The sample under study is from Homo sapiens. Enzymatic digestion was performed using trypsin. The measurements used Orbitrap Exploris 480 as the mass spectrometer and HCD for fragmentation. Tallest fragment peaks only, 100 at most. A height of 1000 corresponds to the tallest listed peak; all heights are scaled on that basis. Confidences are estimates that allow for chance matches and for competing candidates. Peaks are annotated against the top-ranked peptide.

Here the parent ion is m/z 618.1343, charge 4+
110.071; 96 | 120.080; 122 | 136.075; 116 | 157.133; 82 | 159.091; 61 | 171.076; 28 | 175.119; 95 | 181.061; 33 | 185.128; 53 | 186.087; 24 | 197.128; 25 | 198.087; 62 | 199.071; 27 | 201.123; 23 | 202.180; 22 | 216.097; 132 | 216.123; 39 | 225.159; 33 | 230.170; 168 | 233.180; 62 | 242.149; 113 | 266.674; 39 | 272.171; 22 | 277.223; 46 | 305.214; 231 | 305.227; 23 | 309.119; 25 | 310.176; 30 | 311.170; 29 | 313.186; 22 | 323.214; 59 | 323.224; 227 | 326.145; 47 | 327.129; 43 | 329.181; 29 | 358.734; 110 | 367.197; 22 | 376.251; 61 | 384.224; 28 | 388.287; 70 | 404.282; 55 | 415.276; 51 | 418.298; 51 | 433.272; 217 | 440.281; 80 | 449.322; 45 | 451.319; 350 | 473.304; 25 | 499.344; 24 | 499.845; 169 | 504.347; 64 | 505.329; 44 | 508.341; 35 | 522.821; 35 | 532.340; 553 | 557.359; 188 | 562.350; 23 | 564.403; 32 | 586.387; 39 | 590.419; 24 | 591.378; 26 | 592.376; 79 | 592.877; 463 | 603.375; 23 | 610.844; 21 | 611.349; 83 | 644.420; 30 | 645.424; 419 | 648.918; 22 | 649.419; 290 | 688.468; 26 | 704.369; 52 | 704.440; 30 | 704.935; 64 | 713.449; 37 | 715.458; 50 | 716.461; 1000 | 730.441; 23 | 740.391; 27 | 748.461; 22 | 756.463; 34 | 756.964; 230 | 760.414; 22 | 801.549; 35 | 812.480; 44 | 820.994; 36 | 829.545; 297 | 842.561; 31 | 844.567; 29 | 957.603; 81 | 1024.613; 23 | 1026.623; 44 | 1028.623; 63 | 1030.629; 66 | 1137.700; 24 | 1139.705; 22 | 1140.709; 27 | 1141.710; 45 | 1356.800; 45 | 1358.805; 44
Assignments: no assignments
Match: none found